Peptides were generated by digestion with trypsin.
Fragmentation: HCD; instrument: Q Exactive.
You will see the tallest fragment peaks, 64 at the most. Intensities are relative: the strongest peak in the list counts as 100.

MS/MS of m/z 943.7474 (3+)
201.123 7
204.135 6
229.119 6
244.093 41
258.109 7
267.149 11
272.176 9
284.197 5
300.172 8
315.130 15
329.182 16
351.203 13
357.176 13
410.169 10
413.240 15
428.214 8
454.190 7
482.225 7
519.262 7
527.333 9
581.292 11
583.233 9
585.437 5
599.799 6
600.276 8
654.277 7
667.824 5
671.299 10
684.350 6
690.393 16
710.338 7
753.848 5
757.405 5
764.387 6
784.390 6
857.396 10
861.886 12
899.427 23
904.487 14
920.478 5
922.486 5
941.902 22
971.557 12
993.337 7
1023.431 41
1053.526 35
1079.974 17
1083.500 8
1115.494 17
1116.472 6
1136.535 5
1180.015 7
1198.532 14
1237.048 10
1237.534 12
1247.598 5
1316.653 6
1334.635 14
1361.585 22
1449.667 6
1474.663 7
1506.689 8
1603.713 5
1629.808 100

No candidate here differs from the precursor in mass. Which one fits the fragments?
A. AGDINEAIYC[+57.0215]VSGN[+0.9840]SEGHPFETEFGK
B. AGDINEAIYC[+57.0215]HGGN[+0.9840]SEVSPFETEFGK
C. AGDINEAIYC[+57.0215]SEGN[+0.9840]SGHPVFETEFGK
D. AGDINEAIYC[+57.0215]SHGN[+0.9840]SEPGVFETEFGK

(C)
Count of matched b and y ions: 16 for A, 16 for B, 23 for C and 16 for D.

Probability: 0.99
Annotation: 201.12 = DI-CO internal | 204.14 = y(2) | 229.12 = DI internal | 244.09 = b(3) | 315.13 = NEA internal | 329.18 = a(4) | 351.20 = y(3) | 357.18 = b(4) | 428.21 = INEA internal | 454.19 = b(5)-NH3 | 581.29 = y(5) | 583.23 = b(6)-NH3 | 654.28 = b(7)-NH3 | 667.82 = y(12)²⁺ | 671.30 = b(7) | 710.34 = y(6) | 753.85 = y(14)²⁺ | 784.39 = b(8) | 857.40 = y(7) | 861.89 = y(16)²⁺ | 941.90 = y(17)²⁺ | 1023.43 = y(18)²⁺ | 1053.53 = y(9) | 1079.97 = y(19)²⁺ | 1115.49 = y(20)²⁺ | 1116.47 = b(21)-NH3²⁺ | 1180.02 = y(21)²⁺ | 1237.05 = y(22)²⁺ | 1247.60 = y(11) | 1334.64 = y(12) | 1449.67 = y(13) | 1506.69 = y(14)